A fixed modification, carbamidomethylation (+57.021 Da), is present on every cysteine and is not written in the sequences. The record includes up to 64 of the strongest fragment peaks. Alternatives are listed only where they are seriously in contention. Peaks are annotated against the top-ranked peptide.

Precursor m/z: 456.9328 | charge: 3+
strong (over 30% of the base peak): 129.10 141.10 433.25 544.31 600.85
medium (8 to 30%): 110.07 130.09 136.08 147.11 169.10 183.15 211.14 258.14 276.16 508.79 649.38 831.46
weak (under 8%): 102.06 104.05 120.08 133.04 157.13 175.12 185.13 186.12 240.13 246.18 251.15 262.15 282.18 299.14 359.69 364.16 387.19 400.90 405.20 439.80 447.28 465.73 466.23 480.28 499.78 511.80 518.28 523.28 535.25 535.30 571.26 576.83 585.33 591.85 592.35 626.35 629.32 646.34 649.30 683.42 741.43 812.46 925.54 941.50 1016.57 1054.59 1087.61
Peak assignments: 102.06 [immonium E], 129.10 [y1-H2O], 130.09 [y1-NH3], 141.10 [a2], 147.11 [y1], 157.13 [int LA-CO], 169.10 [b2], 183.15 [int PL-CO], 185.13 [int LA], 186.12 [int GK], 211.14 [int PL], 258.14 [y2-H2O], 276.16 [y2], 282.18 [b3], 387.19 [y3-H2O], 400.90 [y11+++], 405.20 [y3], 433.25 [y12+++], 480.28 [y8++], 499.78 [y9-H2O++], 508.79 [y9++], 518.28 [y4], 535.30 [y10-H2O++], 544.31 [y10++], 591.85 [y11-H2O++], 592.35 [y11-H2O++ isotope], 600.85 [y11++], 629.32 [y5-NH3], 646.34 [y5], 649.38 [y12++], 831.46 [y7], 1016.57 [y9], 1087.61 [y10]
Likeliest peptide: APLAGKGKQLEEK
Assignment confidence: almost certain, 99%
PTMs: none
Formula: C60H105N17O19
Calculated monoisotopic mass: 1367.7773 Da
Source protein: Probable ribosome biogenesis protein RLP24 (RSL24D1, Q9UHA3)
Observed mass: 1367.777 Da
Stretches of unproven order: G7-K8

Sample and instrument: Sample species: Homo sapiens. Sample details: strain: K562; material: nuclear fraction; extract: total protein; method: nanoLC-MS/MS Q Exactive Plus, data-dependent. The protease here was trypsin. MS/MS fragmentation: HCD.